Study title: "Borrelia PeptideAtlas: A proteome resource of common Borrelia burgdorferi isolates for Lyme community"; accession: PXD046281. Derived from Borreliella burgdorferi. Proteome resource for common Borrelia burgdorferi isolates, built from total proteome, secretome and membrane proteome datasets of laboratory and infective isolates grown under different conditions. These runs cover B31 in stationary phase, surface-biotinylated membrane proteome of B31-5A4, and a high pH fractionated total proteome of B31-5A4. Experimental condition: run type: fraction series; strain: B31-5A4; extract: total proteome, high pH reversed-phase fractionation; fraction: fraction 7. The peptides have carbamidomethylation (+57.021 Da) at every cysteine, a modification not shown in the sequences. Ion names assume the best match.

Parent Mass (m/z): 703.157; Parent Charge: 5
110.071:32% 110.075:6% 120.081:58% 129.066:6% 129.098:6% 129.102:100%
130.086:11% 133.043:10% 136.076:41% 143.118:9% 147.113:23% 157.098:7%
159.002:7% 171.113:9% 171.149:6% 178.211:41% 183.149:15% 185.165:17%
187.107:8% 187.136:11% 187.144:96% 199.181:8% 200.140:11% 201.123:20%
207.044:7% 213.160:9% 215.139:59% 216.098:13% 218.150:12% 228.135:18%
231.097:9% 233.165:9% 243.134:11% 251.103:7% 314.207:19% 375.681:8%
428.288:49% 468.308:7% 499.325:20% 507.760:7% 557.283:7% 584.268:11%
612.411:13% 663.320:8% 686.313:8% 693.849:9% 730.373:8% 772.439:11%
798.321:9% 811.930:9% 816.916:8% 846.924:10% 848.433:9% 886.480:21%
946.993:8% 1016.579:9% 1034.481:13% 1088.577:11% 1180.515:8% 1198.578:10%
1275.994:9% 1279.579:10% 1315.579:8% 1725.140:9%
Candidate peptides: unassigned
Observed mass: 3510.749 Da